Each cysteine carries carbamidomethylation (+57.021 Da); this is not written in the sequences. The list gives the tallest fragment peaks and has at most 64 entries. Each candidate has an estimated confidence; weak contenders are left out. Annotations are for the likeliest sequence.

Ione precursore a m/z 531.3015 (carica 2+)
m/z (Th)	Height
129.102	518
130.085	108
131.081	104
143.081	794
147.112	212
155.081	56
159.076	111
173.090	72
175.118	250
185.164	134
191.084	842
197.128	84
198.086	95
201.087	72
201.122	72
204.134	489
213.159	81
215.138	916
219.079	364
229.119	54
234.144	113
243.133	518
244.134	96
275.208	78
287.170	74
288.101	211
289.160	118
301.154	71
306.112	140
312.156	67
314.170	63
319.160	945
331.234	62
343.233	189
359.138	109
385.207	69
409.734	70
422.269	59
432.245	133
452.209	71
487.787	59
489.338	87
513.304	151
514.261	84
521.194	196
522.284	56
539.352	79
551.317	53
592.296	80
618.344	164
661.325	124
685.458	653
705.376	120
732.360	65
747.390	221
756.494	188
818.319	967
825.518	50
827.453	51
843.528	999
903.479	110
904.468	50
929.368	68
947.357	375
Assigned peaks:
- 129.102: y1-H2O
- 130.085: y1-NH3
- 147.112: y1
- 191.084: a2
- 219.079: b2
- 275.208: y2
- 288.101: b3-H2O
- 306.112: b3
- 343.233: y6^2
- 359.138: b4-H2O
- 422.269: y8^2
- 487.787: y9^2
- 489.338: y4
- 539.352: internal PVTLK
- 685.458: y6
- 756.494: y7
- 825.518: y8-H2O
- 843.528: y8
Candidate peptides:
1. SMSAPVTLKK, confident
Calculated monoisotopic mass: 1060.5951 Da | Explained intensity: 36% | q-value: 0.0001 | Order taken from the database: P5-V6, T7-L8

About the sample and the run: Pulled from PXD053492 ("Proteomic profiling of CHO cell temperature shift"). Derived from Cricetulus griseus. Experimental condition: strain: CHO-K1 (monoclonal antibody producing); material: cells; medium: SFM-II; treatment: temperature shift to 31 °C. Protein cleavage by trypsin. Spectra from Orbitrap Eclipse, fragmentation method HCD.